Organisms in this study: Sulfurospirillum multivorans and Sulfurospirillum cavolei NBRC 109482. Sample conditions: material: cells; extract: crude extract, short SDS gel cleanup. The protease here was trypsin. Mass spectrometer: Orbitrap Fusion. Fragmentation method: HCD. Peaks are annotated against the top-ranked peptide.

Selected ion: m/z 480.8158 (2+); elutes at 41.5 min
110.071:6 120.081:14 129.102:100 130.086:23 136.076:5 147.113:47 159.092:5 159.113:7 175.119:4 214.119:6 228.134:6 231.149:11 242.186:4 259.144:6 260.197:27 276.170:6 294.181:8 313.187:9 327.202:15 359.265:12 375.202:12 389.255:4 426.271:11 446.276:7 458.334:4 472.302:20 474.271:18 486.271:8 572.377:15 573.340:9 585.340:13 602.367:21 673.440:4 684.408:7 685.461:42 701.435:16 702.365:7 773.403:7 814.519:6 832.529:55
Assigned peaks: 120.08 -> imm. F; 129.10 -> y1-H2O+; 130.09 -> y1-NH3+; 147.11 -> y1+; 214.12 -> internal-NV; 228.13 -> internal-IN; 242.19 -> y2-H2O+; 259.14 -> b2-NH3+; 260.20 -> y2+; 276.17 -> b2+; 313.19 -> internal-NVV; 327.20 -> internal-INV; 359.27 -> y3+; 375.20 -> internal-FIN; 389.26 -> b3+; 426.27 -> internal-INVV; 458.33 -> y4+; 472.30 -> p-NH3++; 474.27 -> internal-FINV; 486.27 -> b4-NH3+; 572.38 -> y5+; 585.34 -> b5-NH3+; 602.37 -> b5+; 673.44 -> a6+; 684.41 -> b6-NH3+; 685.46 -> y6+; 701.44 -> b6+; 814.52 -> b7+; 832.53 -> y7+
Top candidate: KFINVVLK [0.99]
PTMs: none; Chemical formula: C47H81N11O10; Calculated monoisotopic mass: 959.6168 Da; Error: +0.3 ppm; Bonds covered: 7 of 7; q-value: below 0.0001; Species: Sulfurospirillum multivorans; Measured neutral mass: 959.617 Da; Order not shown by the fragments: none